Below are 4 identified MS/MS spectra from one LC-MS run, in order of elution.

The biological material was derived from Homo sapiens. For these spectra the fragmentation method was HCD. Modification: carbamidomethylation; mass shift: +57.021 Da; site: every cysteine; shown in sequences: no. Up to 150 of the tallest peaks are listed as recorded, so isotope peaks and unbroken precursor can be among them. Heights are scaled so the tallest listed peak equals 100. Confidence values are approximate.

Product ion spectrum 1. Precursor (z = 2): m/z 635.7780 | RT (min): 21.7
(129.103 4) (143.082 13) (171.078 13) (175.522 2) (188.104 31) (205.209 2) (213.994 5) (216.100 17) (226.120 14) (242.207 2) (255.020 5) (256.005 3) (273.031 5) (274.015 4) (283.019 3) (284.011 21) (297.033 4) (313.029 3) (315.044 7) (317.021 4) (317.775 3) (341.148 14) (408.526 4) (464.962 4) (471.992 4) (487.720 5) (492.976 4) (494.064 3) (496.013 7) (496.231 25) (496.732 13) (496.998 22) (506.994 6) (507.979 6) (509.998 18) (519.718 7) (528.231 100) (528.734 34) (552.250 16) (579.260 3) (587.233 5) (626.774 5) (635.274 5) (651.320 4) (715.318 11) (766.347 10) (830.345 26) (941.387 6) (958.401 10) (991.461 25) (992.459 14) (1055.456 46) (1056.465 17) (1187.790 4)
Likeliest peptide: NTPQDYSGNM(ox)K
Certainty: 99%
Not ruled out: nothing close
Molecular formula: C51H79N15O21S; Cleavages seen: 5 of 10; Source protein: Phosphatidylinositol-3-phosphate phosphatase MTMR7 (MTMR7, Q9Y216); Residues: 577-587
Explained peaks:
552.250  y5
715.318  y6
830.345  y7
958.401  y8
1055.456  y9
528.231  y9^2
216.100  b2
129.103  y1-H2O
651.320  y6-CH4SO
766.347  y7-CH4SO
991.461  y9-CH4SO
496.231  y9-CH4SO^2
519.718  y9-NH3^2
188.104  a2
626.774  prec-H2O^2
226.120  int PQ
341.148  int PQD
496.732  y9-CH4SO^2 isotope
528.734  y9^2 isotope
992.459  y9-CH4SO isotope
1056.465  y9 isotope

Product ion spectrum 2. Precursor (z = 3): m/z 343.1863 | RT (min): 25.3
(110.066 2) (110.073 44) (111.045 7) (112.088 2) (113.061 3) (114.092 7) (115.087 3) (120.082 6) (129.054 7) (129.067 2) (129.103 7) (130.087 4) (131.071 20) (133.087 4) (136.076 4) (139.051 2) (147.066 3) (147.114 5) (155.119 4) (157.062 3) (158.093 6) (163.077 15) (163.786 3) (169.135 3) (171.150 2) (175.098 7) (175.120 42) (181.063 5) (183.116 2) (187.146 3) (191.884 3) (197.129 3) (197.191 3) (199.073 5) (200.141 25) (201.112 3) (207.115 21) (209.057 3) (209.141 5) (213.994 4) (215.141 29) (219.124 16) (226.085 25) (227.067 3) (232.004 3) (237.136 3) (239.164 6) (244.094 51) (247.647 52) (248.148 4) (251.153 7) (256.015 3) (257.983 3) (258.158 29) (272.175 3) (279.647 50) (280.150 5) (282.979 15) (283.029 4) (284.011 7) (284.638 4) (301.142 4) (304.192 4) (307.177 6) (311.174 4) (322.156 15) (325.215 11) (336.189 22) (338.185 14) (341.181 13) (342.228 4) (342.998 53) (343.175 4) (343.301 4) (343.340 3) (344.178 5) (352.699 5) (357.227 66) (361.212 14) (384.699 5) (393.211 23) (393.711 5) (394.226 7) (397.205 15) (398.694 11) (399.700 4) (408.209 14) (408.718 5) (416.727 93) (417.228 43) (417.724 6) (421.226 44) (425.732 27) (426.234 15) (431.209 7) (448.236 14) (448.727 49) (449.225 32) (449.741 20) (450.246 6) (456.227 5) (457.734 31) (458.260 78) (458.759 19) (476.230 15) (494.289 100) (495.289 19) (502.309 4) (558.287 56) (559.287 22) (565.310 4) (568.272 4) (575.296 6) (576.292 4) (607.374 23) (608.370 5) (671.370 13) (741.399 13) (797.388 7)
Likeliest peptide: IENIHVM(ox)R
Certainty: 99%
Not ruled out: nothing close
Molecular formula: C43H74N14O13S; Cleavages seen: 7 of 7
Explained peaks:
175.120  y1
322.156  y2
421.226  y3
558.287  y4
279.647  y4^2
671.370  y5
336.189  y5^2
393.211  y6^2
457.734  y7^2
158.093  y1-NH3
258.158  y2-CH4SO
357.227  y3-CH4SO
494.289  y4-CH4SO
247.647  y4-CH4SO^2
607.374  y5-CH4SO
304.192  y5-CH4SO^2
361.212  y6-CH4SO^2
384.699  y6-NH3^2
425.732  y7-CH4SO^2
448.727  y7-H2O^2
215.141  a2
110.073  imm. H
112.088  imm. R-NH3
248.148  y4-CH4SO^2 isotope
280.150  y4^2 isotope
393.711  y6^2 isotope
426.234  y7-CH4SO^2 isotope
449.225  y7-H2O^2 isotope
495.289  y4-CH4SO isotope
559.287  y4 isotope

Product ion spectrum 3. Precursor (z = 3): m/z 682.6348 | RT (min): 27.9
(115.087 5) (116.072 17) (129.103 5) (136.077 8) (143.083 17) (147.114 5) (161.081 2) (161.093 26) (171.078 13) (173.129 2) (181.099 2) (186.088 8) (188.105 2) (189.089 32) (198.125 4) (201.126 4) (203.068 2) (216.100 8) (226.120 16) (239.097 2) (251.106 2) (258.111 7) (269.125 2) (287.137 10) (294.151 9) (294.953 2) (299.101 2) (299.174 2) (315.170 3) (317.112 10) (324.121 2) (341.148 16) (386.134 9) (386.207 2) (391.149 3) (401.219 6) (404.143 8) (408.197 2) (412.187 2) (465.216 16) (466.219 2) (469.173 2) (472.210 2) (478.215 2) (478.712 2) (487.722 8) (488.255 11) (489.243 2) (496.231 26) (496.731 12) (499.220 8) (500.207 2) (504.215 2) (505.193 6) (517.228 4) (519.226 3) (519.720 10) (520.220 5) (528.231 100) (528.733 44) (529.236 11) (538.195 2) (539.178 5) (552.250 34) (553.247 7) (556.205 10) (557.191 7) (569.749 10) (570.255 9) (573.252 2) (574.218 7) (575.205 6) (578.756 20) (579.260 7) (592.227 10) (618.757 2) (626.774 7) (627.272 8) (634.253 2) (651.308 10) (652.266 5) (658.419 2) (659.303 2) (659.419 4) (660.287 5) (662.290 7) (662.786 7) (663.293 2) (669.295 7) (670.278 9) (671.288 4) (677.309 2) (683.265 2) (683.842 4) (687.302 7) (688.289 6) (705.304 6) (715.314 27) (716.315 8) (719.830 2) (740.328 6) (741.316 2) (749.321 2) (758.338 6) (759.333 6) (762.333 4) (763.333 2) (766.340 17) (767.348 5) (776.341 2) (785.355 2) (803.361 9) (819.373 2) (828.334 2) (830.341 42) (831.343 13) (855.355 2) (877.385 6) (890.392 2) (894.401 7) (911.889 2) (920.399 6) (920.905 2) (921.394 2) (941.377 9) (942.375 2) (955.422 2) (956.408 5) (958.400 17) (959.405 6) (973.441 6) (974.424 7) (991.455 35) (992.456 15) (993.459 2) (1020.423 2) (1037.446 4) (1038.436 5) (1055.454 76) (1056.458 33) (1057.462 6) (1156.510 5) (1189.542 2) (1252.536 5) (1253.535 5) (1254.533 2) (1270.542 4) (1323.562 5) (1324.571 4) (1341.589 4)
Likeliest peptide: STSDNSIANTPQDYSGNM(ox)K
Certainty: 99%
Not ruled out: nothing close
Molecular formula: C81H128N24O36S; Cleavages seen: 16 of 18; Source protein: Phosphatidylinositol-3-phosphate phosphatase MTMR7 (MTMR7, Q9Y216); Residues: 569-587
Explained peaks:
147.114  y1
294.151  y2
408.197  y3
465.216  y4
552.250  y5
715.314  y6
830.341  y7
958.400  y8
1055.454  y9
528.231  y9^2
1156.510  y10
578.756  y10^2
1270.542  y11
1341.589  y12
189.089  b2
391.149  b4
505.193  b5
592.227  b6
705.304  b7
776.341  b8
890.392  b9
129.103  y1-H2O
401.219  y4-CH4SO
766.340  y7-CH4SO
894.401  y8-CH4SO
941.377  y8-NH3
991.455  y9-CH4SO
1037.446  y9-H2O
1038.436  y9-NH3
496.231  y9-CH4SO^2
519.226  y9-H2O^2
519.720  y9-NH3^2
569.749  y10-H2O^2
1252.536  y11-H2O
626.774  y11-H2O^2
662.290  y12-H2O^2
662.786  y12-NH3^2
819.373  y15-H2O^2
877.385  y16-NH3^2
920.399  y17-H2O^2
171.078  b2-H2O
258.111  b3-H2O
574.218  b6-H2O
575.205  b6-NH3
687.302  b7-H2O
688.289  b7-NH3
758.338  b8-H2O
161.093  a2
173.129  int SI-CO
186.088  int AN
188.105  int NT-CO
198.125  int PQ-CO
201.126  int SI
203.068  int SD
216.100  int NT
226.120  int PQ
251.106  int YS
269.125  int ANT-H2O
287.137  int ANT
299.101  int SDN-H2O
299.174  int IAN
315.170  int NSI
317.112  int SDN
341.148  int PQD
386.207  int NSIA
404.143  int SDNS
504.215  int PQDY
136.077  imm. Y
466.219  y4 isotope
496.731  y9-CH4SO^2 isotope
520.220  y9-NH3^2 isotope
528.733  y9^2 isotope
529.236  y9^2 2nd isotope
570.255  y10-H2O^2 isotope
579.260  y10^2 isotope
627.272  y11-H2O^2 isotope
663.293  y12-NH3^2 isotope
716.315  y6 isotope
767.348  y7-CH4SO isotope
831.343  y7 isotope
920.905  y17-H2O^2 isotope
942.375  y8-NH3 isotope
959.405  y8 isotope
992.456  y9-CH4SO isotope
993.459  y9-CH4SO 2nd isotope
1056.458  y9 isotope
1057.462  y9 2nd isotope
1253.535  y11-H2O isotope
1254.533  y11-H2O 2nd isotope

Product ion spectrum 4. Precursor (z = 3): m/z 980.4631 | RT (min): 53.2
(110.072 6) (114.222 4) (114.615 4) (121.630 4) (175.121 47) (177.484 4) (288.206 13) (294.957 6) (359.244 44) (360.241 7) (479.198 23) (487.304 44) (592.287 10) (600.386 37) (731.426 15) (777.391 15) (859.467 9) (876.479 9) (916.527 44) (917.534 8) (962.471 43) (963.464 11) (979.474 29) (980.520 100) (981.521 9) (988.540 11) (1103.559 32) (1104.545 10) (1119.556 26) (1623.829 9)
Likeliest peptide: CRSSQPLSGFSARCLEDEQMLQAIR
Certainty: 90%
Not ruled out: nothing close
Molecular formula: C120H199N39O41S3; Cleavages seen: 8 of 24; Source protein: Phosphatidylinositol-3-phosphate phosphatase MTMR7 (MTMR7, Q9Y216); Residues: 203-227
Explained peaks:
175.121  y1
288.206  y2
359.244  y3
487.304  y4
600.386  y5
731.426  y6
988.540  y8
1103.559  y9